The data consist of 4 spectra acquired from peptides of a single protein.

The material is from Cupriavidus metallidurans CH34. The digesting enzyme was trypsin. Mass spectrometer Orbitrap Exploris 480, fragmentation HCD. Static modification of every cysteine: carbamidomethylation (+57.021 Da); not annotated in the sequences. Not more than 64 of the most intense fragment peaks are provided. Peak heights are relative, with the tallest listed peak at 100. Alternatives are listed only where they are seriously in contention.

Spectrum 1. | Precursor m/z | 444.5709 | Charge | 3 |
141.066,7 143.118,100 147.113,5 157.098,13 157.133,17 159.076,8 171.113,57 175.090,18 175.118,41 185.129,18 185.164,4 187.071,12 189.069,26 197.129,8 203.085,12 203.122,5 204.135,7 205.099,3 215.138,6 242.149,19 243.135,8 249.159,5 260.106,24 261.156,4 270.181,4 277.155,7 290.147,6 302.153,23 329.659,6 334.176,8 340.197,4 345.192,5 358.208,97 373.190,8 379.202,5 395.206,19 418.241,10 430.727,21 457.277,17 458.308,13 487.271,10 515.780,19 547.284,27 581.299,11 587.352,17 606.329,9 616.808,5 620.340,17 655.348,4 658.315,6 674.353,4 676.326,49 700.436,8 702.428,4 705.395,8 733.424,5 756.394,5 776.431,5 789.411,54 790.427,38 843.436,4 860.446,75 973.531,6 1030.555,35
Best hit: VAMGLALEEKDR
Certainty: high, 99%
Peaks accounted for: 143.118 = a2 | 157.133 = internal LA-CO | 171.113 = b2 | 175.090 = internal AM-CO | 175.118 = y1 | 185.129 = internal LA | 189.069 = internal MG | 203.085 = internal AM | 215.138 = internal LE-CO | 242.149 = internal GLA | 243.135 = internal LE | 260.106 = internal AMG | 290.147 = y2 | 302.153 = b3 | 329.659 = y5-H2O^2+ | 373.190 = internal AMGL | 395.206 = y6^2+ | 418.241 = y3 | 430.727 = y7^2+ | 487.271 = y8^2+ | 515.780 = y9^2+ | 547.284 = y4 | 581.299 = y10^2+ | 658.315 = y5-H2O | 676.326 = y5 | 789.411 = y6 | 860.446 = y7 | 973.531 = y8 | 1030.555 = y9

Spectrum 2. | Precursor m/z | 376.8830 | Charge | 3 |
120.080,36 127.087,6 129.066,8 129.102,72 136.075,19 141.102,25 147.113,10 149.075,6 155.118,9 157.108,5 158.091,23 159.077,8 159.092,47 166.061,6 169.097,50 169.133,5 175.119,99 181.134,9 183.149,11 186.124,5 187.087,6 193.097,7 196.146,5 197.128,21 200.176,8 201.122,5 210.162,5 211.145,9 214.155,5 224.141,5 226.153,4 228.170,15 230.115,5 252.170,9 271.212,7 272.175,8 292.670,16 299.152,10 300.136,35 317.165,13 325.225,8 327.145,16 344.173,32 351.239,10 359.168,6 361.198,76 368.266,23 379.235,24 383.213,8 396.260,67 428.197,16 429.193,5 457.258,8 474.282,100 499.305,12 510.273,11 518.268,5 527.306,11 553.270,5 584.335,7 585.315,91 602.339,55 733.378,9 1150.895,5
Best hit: KVPAMQLWR
Certainty: high, 99%
Peaks accounted for: 141.102 = internal PA-CO | 157.108 = y1-H2O | 158.091 = y1-NH3 | 159.092 = immonium W | 169.097 = internal PA | 169.133 = internal VP-CO | 175.119 = y1 | 197.128 = internal VP | 200.176 = a2 | 210.162 = b2-H2O | 211.145 = b2-NH3 | 228.170 = b2 | 300.136 = internal PAM | 325.225 = b3 | 344.173 = y2-NH3 | 361.198 = y2 | 368.266 = a4 | 379.235 = b4-NH3 | 396.260 = b4 | 428.197 = internal PAMQ | 457.258 = y3-NH3 | 474.282 = y3 | 499.305 = a5 | 510.273 = b5-NH3 | 527.306 = b5 | 585.315 = y4-NH3 | 602.339 = y4 | 733.378 = y5

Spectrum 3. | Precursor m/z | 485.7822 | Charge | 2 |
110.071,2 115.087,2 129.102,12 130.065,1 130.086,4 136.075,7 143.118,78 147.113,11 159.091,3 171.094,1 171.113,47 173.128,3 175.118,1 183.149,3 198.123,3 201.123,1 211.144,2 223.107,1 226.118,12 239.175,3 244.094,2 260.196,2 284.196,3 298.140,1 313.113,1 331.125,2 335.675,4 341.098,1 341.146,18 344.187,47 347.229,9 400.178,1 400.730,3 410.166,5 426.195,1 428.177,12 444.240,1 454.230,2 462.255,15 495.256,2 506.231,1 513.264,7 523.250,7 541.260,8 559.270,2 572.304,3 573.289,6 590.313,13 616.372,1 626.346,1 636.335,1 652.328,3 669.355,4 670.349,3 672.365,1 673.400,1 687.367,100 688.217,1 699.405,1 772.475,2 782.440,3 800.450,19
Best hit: GILPQDSLK
Certainty: high, 99%
Peaks accounted for: 129.102 = y1-H2O | 130.086 = y1-NH3 | 143.118 = a2 | 147.113 = y1 | 171.113 = b2 | 173.128 = internal SL-CO | 183.149 = internal LP-CO | 198.123 = internal PQ-CO | 201.123 = internal SL | 211.144 = internal LP | 226.118 = internal PQ | 244.094 = internal QD | 260.196 = y2 | 284.196 = b3 | 313.113 = internal QDS-H2O | 331.125 = internal QDS | 335.675 = y6-NH3^2+ | 341.146 = internal PQD | 344.187 = y6^2+ | 347.229 = y3 | 400.730 = y7^2+ | 428.177 = internal PQDS | 444.240 = y4-H2O | 454.230 = internal LPQD | 462.255 = y4 | 541.260 = internal PQDSL | 572.304 = y5-H2O | 573.289 = y5-NH3 | 590.313 = y5 | 669.355 = y6-H2O | 687.367 = y6 | 782.440 = y7-H2O | 800.450 = y7

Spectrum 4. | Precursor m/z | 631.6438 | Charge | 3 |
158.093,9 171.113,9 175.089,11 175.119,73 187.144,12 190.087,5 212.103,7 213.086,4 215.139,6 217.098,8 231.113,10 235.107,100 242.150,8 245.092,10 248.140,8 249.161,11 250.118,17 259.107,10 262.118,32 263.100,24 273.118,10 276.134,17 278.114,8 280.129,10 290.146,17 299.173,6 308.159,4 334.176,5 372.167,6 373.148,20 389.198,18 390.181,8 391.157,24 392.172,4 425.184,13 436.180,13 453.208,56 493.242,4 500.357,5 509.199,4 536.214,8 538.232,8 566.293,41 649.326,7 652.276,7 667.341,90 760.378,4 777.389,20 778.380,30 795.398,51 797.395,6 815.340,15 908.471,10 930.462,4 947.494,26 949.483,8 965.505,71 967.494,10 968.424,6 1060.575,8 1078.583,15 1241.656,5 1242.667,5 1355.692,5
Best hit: DFQFNYLGLQTLYDR
Certainty: high, 99%
Peaks accounted for: 158.093 = y1-NH3 | 171.113 = internal LG | 175.119 = y1 | 187.144 = internal TL-CO | 215.139 = internal TL | 235.107 = a2 | 242.150 = internal LQ | 245.092 = b2-H2O | 248.140 = internal FQ-CO | 250.118 = internal NY-CO | 262.118 = internal FN | 263.100 = b2 | 273.118 = y2-NH3 | 276.134 = internal FQ | 278.114 = internal NY | 290.146 = y2 | 299.173 = internal GLQ | 334.176 = y5^2+ | 373.148 = b3-H2O | 389.198 = y6-H2O^2+ | 391.157 = b3 | 425.184 = internal FNY | 436.180 = y3-NH3 | 453.208 = y3 | 538.232 = b4 | 566.293 = y4 | 649.326 = y5-H2O | 652.276 = b5 | 667.341 = y5 | 777.389 = y6-H2O | 778.380 = y6-NH3 | 795.398 = y6 | 815.340 = b6 | 908.471 = y7 | 947.494 = y8-H2O | 965.505 = y8 | 968.424 = b8-NH3 | 1060.575 = y9-H2O | 1078.583 = y9 | 1241.656 = y10 | 1242.667 = y10 M+1 | 1355.692 = y11

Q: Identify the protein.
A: Ribonucleoside-diphosphate reductase (nrdA, Q1LIR6).

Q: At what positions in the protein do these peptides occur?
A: DFQFNYLGLQTLYDR (295-309), VAMGLALEEKDR (329-340), KVPAMQLWR (544-552), GILPQDSLK (729-737).

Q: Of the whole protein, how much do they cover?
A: Coverage 5% (45/979 residues).